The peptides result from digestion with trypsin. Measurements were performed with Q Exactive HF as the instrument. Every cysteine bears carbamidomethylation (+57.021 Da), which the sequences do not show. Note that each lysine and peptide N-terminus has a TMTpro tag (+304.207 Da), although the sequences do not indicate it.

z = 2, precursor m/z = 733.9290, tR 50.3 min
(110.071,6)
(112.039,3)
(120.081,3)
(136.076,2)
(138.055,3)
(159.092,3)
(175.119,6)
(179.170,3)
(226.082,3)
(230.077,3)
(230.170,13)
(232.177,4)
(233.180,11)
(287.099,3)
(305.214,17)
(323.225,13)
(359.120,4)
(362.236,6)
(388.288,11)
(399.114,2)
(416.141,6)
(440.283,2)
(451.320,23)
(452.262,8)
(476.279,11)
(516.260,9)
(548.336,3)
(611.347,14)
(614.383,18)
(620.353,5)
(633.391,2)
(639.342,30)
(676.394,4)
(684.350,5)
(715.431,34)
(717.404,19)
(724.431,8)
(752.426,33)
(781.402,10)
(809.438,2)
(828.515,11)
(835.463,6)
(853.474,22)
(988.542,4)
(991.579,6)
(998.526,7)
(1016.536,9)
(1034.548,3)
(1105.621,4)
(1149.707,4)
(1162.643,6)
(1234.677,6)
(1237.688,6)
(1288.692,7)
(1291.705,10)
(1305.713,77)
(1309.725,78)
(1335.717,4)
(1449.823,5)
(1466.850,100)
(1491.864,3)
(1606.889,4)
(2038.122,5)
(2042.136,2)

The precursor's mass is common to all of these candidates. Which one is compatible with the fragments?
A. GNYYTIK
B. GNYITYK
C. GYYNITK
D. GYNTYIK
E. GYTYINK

GNYITYK, candidate B. Matched b and y ions: 8 for A, 12 for B, 4 for C, 6 for D and 4 for E.

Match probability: 99%
Interpreted peaks: 136.076 immonium Y, 305.214 intact tag, 362.236 b1, 451.320 y1, 476.279 b2, 611.347 a3, 614.383 y2, 639.342 b3, 715.431 y3, 724.431 a4, 752.426 b4, 828.515 y4, 835.463 b5-H2O, 853.474 b5, 988.542 a6, 991.579 y5, 998.526 b6-H2O, 1016.536 b6, 1105.621 y6, 1466.850 precursor